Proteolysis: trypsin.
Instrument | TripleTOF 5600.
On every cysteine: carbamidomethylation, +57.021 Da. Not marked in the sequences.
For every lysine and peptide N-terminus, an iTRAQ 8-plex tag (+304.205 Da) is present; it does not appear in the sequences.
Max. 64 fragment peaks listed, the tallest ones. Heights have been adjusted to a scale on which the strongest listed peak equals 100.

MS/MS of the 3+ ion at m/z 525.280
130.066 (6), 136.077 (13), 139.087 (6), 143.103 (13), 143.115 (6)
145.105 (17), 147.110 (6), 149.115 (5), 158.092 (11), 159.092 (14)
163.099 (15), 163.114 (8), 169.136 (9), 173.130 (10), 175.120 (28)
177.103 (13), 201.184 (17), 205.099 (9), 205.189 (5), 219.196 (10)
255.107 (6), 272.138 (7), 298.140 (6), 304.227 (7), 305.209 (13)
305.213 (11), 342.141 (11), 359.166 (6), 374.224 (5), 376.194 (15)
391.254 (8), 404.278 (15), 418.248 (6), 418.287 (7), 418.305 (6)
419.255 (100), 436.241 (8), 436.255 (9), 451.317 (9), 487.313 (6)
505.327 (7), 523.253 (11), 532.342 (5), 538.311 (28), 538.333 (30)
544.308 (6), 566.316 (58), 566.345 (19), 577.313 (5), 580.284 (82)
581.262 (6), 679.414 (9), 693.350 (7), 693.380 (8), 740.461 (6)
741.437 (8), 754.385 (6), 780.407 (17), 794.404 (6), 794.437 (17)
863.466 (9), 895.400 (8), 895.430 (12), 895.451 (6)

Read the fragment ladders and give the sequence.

Precursor record: m/z 525.280 | charge 3+ | neutral mass 1572.818 Da.

Beginning at water plus a proton (19.018), read the y ions from the C-terminus:
y1 175.120: +156.102 = R
y3 376.194: +201.074 = maybe N + S; order not shown
y4 523.253: +147.059 = F
y5 580.284: +57.031 = G
y6 693.380: +113.096 = L/I
y7 780.407: +87.027 = S
y8 895.430: +115.023 = D
The gap from the last y ion to the whole peptide (MH+) is 678.40, which corresponds to residues not identified by this step

Beginning at a proton (1.007), read the b ions from the N-terminus:
b1 419.255: +418.248 = N with the terminal +304.21
b2 566.316: +147.061 = F
b3 679.414: +113.098 = L/I
b4 794.437: +115.023 = D

Reading, N- to C-terminus: NFLDSLGF{201.074}R (unresolved stretches are given as masses). L = Leu or Ile.

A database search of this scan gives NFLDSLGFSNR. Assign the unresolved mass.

- SN: calculated 201.075, observed 201.074
Calculated mass 1572.820 Da; observed 1572.818 Da.

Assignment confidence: confident
Identified fragments: 158.092 [y1-NH3], 175.120 [y1], 177.103 [internal GF-CO], 205.099 [internal GF], 272.138 [y2-NH3], 305.213 [tag ion], 359.166 [y3-NH3], 376.194 [y3], 391.254 [a1], 419.255 [b1], 523.253 [y4], 538.333 [a2], 566.316 [b2], 580.284 [y5], 679.414 [b3], 693.380 [y6], 780.407 [y7], 794.437 [b4], 863.466 [b5-H2O], 895.430 [y8]